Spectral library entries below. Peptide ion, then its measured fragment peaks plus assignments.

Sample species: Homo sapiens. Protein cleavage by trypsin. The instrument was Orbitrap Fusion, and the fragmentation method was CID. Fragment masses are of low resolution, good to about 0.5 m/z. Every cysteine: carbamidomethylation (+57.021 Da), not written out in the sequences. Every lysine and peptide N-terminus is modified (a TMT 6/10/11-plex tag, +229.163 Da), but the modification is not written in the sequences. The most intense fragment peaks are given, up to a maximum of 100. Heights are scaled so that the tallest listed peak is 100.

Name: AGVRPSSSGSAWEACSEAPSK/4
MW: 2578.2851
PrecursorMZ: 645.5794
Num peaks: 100
280.9 17 y_3++
288.3 2
316.4 6
376.4 11 y_1
377.3 3 y_1 M+1
387.1 3
399.3 2
430.1 2
444.3 2
448.2 3
458.4 4
463.4 9 y_2
464.7 4
473.4 25
474.5 13
486.6 3
501.5 13
505.4 8
506.6 2
514.3 4
515.3 3
519.1 4
525.2 26
531.0 5
542.1 6
543.4 4
548.2 8
550.9 20
556.9 2
559.0 10
560.4 100 y_3
561.4 16 y_3 M+1
562.4 3
571.2 9
573.4 6
577.2 12
578.5 15
579.6 8
586.4 5
587.4 3
588.3 2
589.4 3
594.0 13 b_11++
595.7 3
599.4 2
601.5 3
603.7 3
604.9 2
607.5 8
610.4 5
614.0 21
618.7 19
624.1 40
625.8 3
627.3 8
628.3 5
629.2 5
630.1 5
631.6 18 y_4
633.7 6
635.1 2
636.6 8
650.5 10
664.8 3
668.2 16
672.2 3
674.1 91
675.4 3
683.9 3
687.2 28 b_12++
701.3 4
702.3 4
703.2 4
704.2 3
723.2 2
745.1 2
747.3 7
751.7 32 b_13++
760.4 3
771.3 2
785.2 6
787.0 40 b_14++
790.3 3
794.5 3
816.1 4
817.1 9
818.2 4
821.4 2
857.7 2
858.6 3
867.2 39 b_15++
888.4 3
889.4 4
890.4 4
901.5 6
910.6 7
914.1 3
975.0 22 b_17++ or y_17-H2O++
1010.1 23
1011.0 23
Estimated confidence: 99%

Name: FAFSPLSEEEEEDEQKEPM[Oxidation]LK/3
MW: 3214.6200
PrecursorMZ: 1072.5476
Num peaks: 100
376.4 2
377.3 1
448.3 1
499.3 2
570.3 2
595.5 2
642.5 1
669.4 4
670.3 2
682.4 2 b_4
683.4 4
707.2 6
733.3 2 y_4
734.4 2
739.4 3
796.5 1
812.3 8
829.4 1
861.3 2
918.6 1
919.8 3
920.8 2
925.4 6 y_11++
958.1 2
979.2 1
980.3 1
985.0 1
988.7 1
994.3 1
997.4 1
998.8 1
999.6 2
1003.1 2
1008.5 1
1013.7 1
1019.2 1
1020.2 3
1023.0 2
1027.3 2
1028.0 2
1030.4 2
1036.4 5
1037.5 2
1040.1 2
1040.9 2
1042.6 2
1045.3 10 y_13-H2O++
1046.3 2
1051.6 100
1054.5 6 y_13++
1055.5 2
1056.6 2
1100.9 1
1155.3 1
1156.5 1
1163.6 2
1172.2 1
1177.6 4 b_16++
1178.4 2
1207.6 2
1228.0 1
1235.1 2
1236.2 3
1238.5 1
1242.4 15 b_17++
1260.3 1
1263.1 1
1265.4 1
1267.8 4 y_17++
1270.2 2
1272.3 1
1279.0 2
1280.0 1
1299.3 1
1300.5 1
1305.2 2
1311.5 2
1353.0 2
1375.4 1
1376.5 1
1377.6 2
1378.6 2
1379.8 1
1385.1 3
1388.6 2
1420.4 3
1421.3 3
1462.3 2
1471.8 2
1472.7 1
1498.2 2
1499.0 4
1499.7 2
1521.9 1
1522.8 1
1530.1 4
1531.5 6
1739.9 3 b_13
1740.8 3 b_13 M+1
1741.9 1
Estimated confidence: 99%

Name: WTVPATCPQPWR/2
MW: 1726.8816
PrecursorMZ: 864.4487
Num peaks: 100
376.3 7
416.3 9 b_1
473.4 7
499.3 6
517.3 18 b_2
518.3 8 b_2 M+1
572.4 6
588.3 7 a_3
598.4 8 b_3-H2O
616.3 17 b_3
617.4 12
629.3 6
683.3 6 y_5
684.6 6
700.3 5
710.3 20
723.1 6
746.1 6
770.1 6
785.1 6
788.0 5
792.1 5
797.1 10
802.4 6
806.6 7
807.8 5
811.0 6
813.9 24
819.7 7
820.6 6
822.0 7
823.0 5
823.9 5
825.7 5
826.4 5 y_6-NH3
827.0 6
828.3 6
829.5 18
831.4 8
833.0 20
834.0 6
834.7 5
835.6 6
837.7 11
838.8 25
840.3 8
842.0 5
843.3 100 y_6
844.9 8
847.0 16
848.1 8
849.1 16
850.0 6
850.6 6
853.2 17
856.0 28
897.5 7
899.4 6
932.1 5
942.4 5
944.2 5
947.1 22
955.0 6
981.9 15
983.0 8
986.4 5
1016.0 6
1017.0 6
1018.2 9
1046.3 6
1052.1 6
1061.2 13
1062.0 22
1089.9 6
1095.0 12
1100.3 8
1101.3 10
1112.2 35 y_9
1113.4 72
1119.0 6
1142.2 6
1166.0 7
1174.6 14
1175.5 16
1194.4 6
1203.6 30
1211.3 6
1212.3 7
1271.4 7
1300.4 7
1312.5 8 y_11
1313.5 19
1419.6 7
1499.7 6
1550.8 5
1570.8 6
1571.8 11
1572.8 6
1573.8 9
1574.8 10
Estimated confidence: 99%